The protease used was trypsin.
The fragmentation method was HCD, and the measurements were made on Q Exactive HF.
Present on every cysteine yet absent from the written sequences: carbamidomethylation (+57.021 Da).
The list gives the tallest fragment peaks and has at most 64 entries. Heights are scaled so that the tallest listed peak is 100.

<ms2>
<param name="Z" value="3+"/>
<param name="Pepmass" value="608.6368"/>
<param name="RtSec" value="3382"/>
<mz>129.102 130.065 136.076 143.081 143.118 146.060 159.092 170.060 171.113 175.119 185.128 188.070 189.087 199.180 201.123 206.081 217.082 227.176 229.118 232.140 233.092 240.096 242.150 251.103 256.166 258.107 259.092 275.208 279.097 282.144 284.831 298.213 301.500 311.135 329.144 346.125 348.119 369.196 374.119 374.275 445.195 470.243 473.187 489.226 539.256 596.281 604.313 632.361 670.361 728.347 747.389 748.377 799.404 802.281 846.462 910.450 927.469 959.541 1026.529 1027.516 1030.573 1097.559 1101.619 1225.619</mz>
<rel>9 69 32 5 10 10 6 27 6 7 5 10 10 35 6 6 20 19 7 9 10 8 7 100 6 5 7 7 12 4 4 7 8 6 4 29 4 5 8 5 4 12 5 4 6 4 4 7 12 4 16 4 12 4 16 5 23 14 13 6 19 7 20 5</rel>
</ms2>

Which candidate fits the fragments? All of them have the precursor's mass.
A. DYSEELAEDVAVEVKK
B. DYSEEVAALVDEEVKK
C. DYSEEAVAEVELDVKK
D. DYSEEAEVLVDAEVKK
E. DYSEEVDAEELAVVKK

B: DYSEEVAALVDEEVKK. Ion matches (b and y): 3 for A, 9 for B, 5 for C, 3 for D and 4 for E.

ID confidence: 99%
Assigned peaks: a2 251.10; Y immonium 136.08; internal SEE 346.13; y10 1101.62; y9 1030.57; y7 846.46; y6 747.39; y8 959.54; b2 279.10; y1-H2O 129.10; internal DEE 374.12; y5 632.36; y2 275.21; internal VAA 242.15; internal AAL 256.17; internal VDEE 473.19; y3 374.28; b3-H2O 348.12; internal SEEV 445.20
Apparently also in the isolation window: LLAAVEQAVQETVTHGR (3+), giving y1 175.12; b2 227.18; y2 232.14; b3 298.21; y3 369.20; y4 470.24; y6 670.36; y7 799.40; y8 927.47; y9 1026.53